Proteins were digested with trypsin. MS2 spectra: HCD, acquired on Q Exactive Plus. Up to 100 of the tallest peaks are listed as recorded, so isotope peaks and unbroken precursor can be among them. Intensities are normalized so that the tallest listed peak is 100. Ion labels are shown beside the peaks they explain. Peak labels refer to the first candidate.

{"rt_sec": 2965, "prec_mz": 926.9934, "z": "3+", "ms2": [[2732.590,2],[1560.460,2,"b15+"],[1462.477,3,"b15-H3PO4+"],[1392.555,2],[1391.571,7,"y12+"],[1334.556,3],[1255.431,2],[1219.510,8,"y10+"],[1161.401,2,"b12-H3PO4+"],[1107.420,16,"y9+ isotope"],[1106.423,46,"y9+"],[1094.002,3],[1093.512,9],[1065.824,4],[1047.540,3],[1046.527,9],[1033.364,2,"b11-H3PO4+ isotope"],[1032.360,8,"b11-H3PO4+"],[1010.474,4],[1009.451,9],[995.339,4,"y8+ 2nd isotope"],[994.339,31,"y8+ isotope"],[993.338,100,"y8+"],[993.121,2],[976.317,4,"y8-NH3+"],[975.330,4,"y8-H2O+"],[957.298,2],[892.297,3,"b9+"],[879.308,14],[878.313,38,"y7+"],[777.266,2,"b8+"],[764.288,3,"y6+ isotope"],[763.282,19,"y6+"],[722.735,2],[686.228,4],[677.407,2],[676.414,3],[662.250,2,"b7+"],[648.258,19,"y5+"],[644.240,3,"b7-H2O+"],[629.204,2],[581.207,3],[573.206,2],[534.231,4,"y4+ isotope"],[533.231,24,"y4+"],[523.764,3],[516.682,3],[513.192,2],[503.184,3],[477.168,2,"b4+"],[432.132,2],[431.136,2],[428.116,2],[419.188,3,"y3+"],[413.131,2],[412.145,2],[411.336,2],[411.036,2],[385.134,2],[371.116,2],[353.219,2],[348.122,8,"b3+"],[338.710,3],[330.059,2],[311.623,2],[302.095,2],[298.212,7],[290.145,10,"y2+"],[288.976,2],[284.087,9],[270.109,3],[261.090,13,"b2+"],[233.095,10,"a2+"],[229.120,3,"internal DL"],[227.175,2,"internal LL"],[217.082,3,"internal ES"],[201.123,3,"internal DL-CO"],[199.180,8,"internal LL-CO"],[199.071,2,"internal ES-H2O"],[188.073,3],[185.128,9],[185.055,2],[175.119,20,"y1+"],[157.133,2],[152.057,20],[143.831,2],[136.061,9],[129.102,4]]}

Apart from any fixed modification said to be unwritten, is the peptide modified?
Yes, specifically phosphorylation on S10.

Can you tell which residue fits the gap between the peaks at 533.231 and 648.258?
Observed difference: 115.027. Matching residue: aspartate (D). Residue mass: 115.027.

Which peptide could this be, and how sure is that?
1) MESEGGADDS(+79.97)AEEGDLLDDDDNEDR (99%)

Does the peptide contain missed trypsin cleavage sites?
None present.

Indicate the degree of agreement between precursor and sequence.
Error in ppm: -0.8 (calculated m/z 926.9942).